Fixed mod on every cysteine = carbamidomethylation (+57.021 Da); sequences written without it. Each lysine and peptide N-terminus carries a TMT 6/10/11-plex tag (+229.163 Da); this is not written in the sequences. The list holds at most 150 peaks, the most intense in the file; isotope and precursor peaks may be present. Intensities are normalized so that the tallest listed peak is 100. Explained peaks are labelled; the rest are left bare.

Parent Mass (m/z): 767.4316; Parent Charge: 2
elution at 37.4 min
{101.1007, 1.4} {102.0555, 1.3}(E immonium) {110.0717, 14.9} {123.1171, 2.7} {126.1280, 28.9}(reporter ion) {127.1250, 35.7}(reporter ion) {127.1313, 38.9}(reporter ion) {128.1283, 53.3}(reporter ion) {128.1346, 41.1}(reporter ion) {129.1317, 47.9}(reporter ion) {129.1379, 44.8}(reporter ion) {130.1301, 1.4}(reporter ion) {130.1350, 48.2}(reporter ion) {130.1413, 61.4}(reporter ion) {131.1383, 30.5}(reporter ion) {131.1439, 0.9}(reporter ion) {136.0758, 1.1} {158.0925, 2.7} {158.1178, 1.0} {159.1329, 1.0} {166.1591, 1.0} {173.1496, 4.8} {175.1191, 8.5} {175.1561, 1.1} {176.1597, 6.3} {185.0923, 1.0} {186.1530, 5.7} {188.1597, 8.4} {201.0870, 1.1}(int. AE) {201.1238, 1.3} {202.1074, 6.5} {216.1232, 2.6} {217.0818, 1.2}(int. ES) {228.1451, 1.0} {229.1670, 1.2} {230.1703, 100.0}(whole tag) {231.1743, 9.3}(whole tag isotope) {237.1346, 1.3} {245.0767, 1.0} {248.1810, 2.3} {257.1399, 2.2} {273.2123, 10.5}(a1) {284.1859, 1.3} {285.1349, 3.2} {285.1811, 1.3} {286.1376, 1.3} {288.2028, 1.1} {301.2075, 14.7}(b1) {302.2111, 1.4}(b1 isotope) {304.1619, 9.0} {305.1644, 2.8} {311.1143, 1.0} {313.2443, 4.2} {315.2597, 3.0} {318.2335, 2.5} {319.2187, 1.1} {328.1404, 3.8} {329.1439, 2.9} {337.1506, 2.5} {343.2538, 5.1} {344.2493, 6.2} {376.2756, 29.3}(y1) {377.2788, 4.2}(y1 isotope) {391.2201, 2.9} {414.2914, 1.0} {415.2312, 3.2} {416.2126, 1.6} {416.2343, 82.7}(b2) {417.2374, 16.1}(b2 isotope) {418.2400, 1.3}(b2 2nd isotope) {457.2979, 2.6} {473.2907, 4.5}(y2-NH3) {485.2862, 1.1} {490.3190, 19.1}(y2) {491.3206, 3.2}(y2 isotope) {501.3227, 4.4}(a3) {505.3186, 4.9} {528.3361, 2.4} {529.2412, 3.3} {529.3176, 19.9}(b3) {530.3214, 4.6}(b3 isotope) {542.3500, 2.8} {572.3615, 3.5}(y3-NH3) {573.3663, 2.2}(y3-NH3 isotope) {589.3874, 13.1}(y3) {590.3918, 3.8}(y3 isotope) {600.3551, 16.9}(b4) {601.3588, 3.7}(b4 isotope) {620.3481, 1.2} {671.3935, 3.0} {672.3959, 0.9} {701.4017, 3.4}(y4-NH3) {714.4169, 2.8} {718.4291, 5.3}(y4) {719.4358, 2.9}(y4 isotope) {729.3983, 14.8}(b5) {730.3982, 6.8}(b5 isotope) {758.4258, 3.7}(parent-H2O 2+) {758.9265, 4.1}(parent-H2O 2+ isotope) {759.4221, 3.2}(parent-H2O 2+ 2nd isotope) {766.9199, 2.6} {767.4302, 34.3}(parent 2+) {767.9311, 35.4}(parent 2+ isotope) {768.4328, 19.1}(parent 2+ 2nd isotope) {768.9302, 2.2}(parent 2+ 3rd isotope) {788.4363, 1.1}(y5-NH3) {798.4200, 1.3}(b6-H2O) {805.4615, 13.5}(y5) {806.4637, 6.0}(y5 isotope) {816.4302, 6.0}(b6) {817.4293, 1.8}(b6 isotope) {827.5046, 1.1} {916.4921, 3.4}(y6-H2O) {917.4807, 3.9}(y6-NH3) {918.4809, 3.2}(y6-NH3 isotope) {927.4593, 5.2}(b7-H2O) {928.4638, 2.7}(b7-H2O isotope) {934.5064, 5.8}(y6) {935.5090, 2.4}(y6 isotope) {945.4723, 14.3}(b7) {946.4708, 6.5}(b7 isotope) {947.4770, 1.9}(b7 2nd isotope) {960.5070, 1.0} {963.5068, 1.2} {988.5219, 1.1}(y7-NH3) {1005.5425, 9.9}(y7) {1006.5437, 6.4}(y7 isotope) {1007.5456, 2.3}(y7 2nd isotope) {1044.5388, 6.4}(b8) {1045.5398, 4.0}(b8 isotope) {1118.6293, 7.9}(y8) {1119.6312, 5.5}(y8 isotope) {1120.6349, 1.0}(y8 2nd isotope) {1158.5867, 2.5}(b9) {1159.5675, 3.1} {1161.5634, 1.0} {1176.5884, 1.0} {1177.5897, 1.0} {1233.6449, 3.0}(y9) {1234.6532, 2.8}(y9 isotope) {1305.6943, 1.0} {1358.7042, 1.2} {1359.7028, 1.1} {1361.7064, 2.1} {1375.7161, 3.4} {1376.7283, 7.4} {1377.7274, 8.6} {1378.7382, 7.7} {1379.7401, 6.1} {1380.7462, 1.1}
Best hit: ADIAESQ[+0.9840]VNK [99%]
Modifications: deamidation on Q7
Mass error: +2.3 ppm
Explained intensity: 83%
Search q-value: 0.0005
Neutral mass: 1532.849 Da
Order not shown by the fragments: none

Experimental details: The sample originates from Mus musculus. Digestion of the proteins employed trypsin. MS/MS on Q Exactive, fragmentation by HCD.